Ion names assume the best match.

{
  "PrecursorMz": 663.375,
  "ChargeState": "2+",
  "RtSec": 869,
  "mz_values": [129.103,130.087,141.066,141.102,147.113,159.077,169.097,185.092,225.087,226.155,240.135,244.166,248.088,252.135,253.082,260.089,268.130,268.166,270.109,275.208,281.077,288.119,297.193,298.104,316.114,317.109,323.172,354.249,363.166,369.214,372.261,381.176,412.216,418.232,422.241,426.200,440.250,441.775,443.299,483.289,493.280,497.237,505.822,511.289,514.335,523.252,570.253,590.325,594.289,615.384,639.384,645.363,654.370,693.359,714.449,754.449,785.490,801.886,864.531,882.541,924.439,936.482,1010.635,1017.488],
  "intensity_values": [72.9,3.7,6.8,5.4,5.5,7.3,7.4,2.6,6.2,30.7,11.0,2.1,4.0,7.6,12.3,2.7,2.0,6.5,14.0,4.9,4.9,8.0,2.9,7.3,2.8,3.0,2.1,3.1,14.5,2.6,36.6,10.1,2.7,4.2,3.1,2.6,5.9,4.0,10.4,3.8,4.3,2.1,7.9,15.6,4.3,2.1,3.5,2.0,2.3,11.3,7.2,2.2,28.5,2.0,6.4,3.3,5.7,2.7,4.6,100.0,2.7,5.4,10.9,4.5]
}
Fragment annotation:
y_1-H2O 129.103
y_1-NH3 130.087
int(PA-CO) 141.102
y_1 147.113
a_1 159.077
int(PA) 169.097
int(KP) 226.155
int(AAP) 240.135
int(PAV) 268.166
y_2 275.208
a_2 288.119
int(KPA) 297.193
b_2-H2O 298.104
b_2 316.114
y_3-H2O 354.249
int(PAVT) 369.214
y_3 372.261
b_3-H2O 426.200
int(PAVTA) 440.250
y_9²⁺ 441.775
y_4 443.299
y_10²⁺ 505.822
int(PAVTAA) 511.289
y_5 514.335
b_4-H2O 523.252
b_11²⁺ 590.325
b_5-H2O 594.289
y_6 615.384
precursor-H2O²⁺ 654.370
b_6-H2O 693.359
y_7 714.449
y_8 785.490
y_9-H2O 864.531
y_9 882.541
b_9-H2O 936.482
y_10 1010.635
Leading candidate: [Carbamidomethyl]-EEKPAVTAAPKK
Reliability: 50%
Not ruled out: EE[Carbamidomethyl]KPAVTAAPKK - 15%; E[Carbamidomethyl]EKPAVTAAPKK - 5%; none of these - 30%
Localization is not certain.

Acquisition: The material is from Homo sapiens. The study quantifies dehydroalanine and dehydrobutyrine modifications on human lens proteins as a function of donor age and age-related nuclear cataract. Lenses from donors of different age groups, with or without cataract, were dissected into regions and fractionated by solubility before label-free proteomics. Conditions of this sample: material: lens fiber cells; extract: urea-insoluble fraction. The digestion used trypsin. Setup: Q Exactive, HCD.